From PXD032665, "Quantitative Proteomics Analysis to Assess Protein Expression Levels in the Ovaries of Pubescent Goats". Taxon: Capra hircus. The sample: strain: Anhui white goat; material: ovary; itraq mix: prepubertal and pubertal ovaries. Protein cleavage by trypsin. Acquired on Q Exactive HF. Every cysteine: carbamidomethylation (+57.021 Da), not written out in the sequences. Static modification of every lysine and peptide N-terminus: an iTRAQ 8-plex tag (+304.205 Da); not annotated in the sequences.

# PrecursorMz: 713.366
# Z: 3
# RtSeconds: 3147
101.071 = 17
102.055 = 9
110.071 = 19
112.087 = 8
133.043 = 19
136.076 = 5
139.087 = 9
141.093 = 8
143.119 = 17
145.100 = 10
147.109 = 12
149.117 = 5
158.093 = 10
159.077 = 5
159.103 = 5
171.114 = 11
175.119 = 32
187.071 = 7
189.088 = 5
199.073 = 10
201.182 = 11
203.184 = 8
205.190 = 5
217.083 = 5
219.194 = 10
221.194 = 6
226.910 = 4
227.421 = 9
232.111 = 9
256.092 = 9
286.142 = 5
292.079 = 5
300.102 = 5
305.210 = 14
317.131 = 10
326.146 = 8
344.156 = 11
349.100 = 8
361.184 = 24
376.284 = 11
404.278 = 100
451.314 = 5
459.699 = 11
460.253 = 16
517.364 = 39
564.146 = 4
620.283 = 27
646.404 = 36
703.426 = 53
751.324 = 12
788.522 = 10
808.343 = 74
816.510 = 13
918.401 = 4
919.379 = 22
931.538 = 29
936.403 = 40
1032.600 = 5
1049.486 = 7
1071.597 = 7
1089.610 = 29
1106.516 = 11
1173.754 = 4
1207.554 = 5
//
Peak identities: [(175.12, "y1 +R"), (361.18, "y3 +GE"), (460.25, "y4 +V"), (620.28, "y5 +C"), (751.32, "y6 +M"), (808.34, "y7 +G"), (936.40, "y8 +Q"), (1049.49, "y9 +L"), (1106.52, "y10 +G"), (1207.55, "y11 +T"), (404.28, "b1 +V"), (517.36, "b2 +I"), (646.40, "b3 +E"), (703.43, "b4 +G"), (816.51, "b5 +L"), (931.54, "b6 +D"), (1032.60, "b7 +T"), (1089.61, "b8 +G"), (158.09, "y1-NH3"), (344.16, "y3-NH3"), (918.40, "y8-H2O"), (919.38, "y8-NH3"), (459.70, "y8-H2O++"), (1071.60, "b8-H2O"), (376.28, "a1"), (788.52, "a5"), (143.12, "GL-CO internal"), (159.08, "TG internal"), (171.11, "GL internal"), (187.07, "EG internal"), (189.09, "DT-CO internal"), (199.07, "DT-H2O internal"), (217.08, "DT internal"), (286.14, "GLD internal"), (292.08, "MC internal"), (349.10, "GMC internal"), (101.07, "immonium Q"), (102.06, "immonium E"), (112.09, "immonium R-NH3"), (133.04, "immonium C(cam)"), (305.21, "whole tag")]
Putative peptide: VIEGLDTGLQGMCVGER (99%)
PTMs: only the fixed ones; Share of listed intensity explained: 81%; Bonds covered: 15 of 16; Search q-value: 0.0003; Order taken from the database: G15-E16